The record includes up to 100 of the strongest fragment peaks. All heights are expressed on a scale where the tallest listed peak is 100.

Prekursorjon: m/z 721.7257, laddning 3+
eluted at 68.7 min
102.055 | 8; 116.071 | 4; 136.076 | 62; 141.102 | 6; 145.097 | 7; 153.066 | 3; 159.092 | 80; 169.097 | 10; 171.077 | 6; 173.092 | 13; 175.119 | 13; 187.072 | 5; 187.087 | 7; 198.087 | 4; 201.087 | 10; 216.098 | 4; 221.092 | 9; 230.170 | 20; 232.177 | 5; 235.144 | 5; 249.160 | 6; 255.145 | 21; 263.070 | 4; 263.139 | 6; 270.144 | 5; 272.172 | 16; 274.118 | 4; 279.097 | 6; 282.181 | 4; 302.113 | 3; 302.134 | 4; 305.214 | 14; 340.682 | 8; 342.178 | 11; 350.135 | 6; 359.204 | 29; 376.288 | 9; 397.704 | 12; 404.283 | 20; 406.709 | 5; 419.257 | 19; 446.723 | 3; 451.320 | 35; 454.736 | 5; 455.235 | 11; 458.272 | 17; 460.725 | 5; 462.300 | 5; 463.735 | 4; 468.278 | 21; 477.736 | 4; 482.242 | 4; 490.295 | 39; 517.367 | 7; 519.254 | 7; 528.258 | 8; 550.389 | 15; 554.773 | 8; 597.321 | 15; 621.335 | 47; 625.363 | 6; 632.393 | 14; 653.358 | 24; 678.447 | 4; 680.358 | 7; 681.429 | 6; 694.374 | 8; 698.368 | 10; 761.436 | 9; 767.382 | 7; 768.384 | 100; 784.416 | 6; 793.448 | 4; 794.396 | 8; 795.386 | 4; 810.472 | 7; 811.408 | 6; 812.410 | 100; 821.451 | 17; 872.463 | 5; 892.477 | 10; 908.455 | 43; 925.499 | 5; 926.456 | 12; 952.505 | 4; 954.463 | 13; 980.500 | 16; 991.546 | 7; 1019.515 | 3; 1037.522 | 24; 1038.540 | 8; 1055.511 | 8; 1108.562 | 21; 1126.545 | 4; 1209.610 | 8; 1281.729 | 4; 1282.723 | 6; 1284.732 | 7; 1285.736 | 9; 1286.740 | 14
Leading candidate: (+304.21)-YPEVDM(+15.99)AVM(+15.99)IQVK(+304.21), 98%
Mods: a TMTpro tag on the N-terminus, oxidation on M6, oxidation on M9 and a TMTpro tag on K13; Mass error: -2.8 ppm; Explained intensity: 14%; Bonds covered: 8 of 12; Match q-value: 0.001; Measured neutral mass: 2162.155 Da; Residues the ladder does not order: P2-E3, D5-M6, V8-I10
Peak assignments:
- imm. E, 102.055
- imm. Y, 136.076
- whole tag, 305.214
- y1, 451.320
- b1, 468.278
- y2, 550.389
- y3, 678.447
- b3, 694.374
- b4, 793.448
- b6, 1055.511
- b7, 1126.545

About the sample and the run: Material from Arabidopsis thaliana was analysed. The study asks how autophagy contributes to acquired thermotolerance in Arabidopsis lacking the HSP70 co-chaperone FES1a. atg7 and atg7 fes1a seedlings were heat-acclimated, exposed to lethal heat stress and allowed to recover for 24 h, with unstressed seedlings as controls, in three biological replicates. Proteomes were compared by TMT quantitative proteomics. Sample details: material: seedlings; medium: MS solid medium. Protease: trypsin. How were the spectra acquired? On Q Exactive HF, using HCD.